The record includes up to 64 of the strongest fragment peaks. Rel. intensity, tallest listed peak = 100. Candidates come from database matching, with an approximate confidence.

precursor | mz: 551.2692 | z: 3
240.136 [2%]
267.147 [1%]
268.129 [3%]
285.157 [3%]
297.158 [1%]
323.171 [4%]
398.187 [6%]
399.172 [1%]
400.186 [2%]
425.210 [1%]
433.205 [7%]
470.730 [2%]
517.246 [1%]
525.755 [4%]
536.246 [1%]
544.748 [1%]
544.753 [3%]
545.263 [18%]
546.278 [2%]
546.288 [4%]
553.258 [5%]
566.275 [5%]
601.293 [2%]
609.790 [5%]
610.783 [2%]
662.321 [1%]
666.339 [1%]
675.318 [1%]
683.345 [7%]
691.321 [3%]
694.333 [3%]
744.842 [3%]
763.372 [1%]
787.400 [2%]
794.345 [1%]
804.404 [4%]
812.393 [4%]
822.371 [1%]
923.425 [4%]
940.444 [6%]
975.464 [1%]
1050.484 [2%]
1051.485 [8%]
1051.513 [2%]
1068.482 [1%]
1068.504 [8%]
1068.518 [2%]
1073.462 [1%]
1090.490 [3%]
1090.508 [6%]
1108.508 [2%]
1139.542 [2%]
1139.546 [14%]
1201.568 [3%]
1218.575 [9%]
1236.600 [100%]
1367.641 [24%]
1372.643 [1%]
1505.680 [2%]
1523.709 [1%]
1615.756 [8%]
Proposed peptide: QGVMPAQQEHLGNDK
Certainty: very strong
Alternatives: n/a
Modifications: none; Calculated monoisotopic mass: 1650.7784 Da; Mass error: +4.5 ppm; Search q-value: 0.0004; Precursor neutral mass: 1650.786 Da; Residues whose order the peaks leave open: G2-V3, G12-D14
Peak labels: y4 = 433.21; y5 = 546.29; y6 = 683.35; y7 = 812.39; y8 = 940.44; y8^2 = 470.73; y9 = 1068.50; y10 = 1139.54; y11 = 1236.60; y12 = 1367.64; y14 = 1523.71; b3 = 285.16; b14 = 1505.68; y8-NH3 = 923.43; y9-H2O = 1050.48; y9-NH3 = 1051.49; y9-H2O^2 = 525.76; y11-H2O = 1218.58; y11-H2O^2 = 609.79; y12-H2O^2 = 675.32; b3-H2O = 267.15; b3-NH3 = 268.13; b4-H2O = 398.19; b4-NH3 = 399.17; b6-H2O = 566.28; b7-H2O = 694.33; b10-H2O^2 = 544.75; b11-H2O = 1201.57; b11-H2O^2 = 601.29; b13-H2O = 1372.64; b14-NH3^2 = 744.84; parent-H2O^3 = 545.26; internal PAQ = 297.16; internal LGND = 400.19

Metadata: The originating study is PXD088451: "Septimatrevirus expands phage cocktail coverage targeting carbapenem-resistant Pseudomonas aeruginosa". Digestion of the proteins employed trypsin. Instrument used: timsTOF HT.